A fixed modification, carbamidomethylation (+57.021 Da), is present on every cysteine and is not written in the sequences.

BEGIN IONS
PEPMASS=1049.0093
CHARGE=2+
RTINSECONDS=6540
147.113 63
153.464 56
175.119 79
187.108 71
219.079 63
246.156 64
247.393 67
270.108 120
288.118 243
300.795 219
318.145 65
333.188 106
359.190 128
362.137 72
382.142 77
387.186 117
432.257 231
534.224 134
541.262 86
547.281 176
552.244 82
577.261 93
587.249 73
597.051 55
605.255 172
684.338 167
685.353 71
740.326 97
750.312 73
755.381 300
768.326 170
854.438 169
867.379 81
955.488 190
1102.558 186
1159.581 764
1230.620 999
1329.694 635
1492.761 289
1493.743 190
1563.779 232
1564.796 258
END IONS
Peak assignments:
ion	m/z
y12	1230.620
y11	1159.581
y13	1329.694
y7	755.381
y14	1492.761
b3	288.118
y15	1563.779
y4	432.257
y9	955.488
y10	1102.558
y5	547.281
b6	605.255
b7	768.326
y8	854.438
y6	684.338
b5	534.224
a4	359.190
b3-H2O	270.108
b4	387.186
y3	333.188
a7	740.326
a6	577.261
b6-CH4SO	541.262
b8	867.379
y1	175.119
internal-M[+15.9949]AY	382.142
b6-H2O	587.249
b7-H2O	750.312
internal-DVM[+15.9949]	362.137
internal-VS	187.108
internal-VM[+15.9949]A	318.145
y2	246.156
internal-M[+15.9949]A	219.079
Matches: {"ATDVM[+15.9949]AYVAGFTVAHDVSAR": 0.99}
PTMs: oxidation on M5 | Molecular formula: C91H141N25O30S | Precursor mass error: +2.1 ppm | Bonds covered: 17 of 19 | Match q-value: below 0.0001 | From protein: Oxaloacetate tautomerase Fahd2a, mitochondrial (Fahd2a, B2RYW9) | Position in protein: 175-194 | Taxon: Rattus norvegicus | Neutral mass: 2096.004 Da | Order not fixed by the main ion series: A1-D3

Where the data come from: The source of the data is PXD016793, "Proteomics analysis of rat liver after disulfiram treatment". Sample species: Rattus norvegicus. Conditions of this sample: strain: Sprague-Dawley; material: liver; treatment: disulfiram; dose: 100 mg/kg body weight; medium: standard diet; time: 12 weeks. The digestion used trypsin. Fragmentation was carried out by HCD, with Q Exactive as the instrument.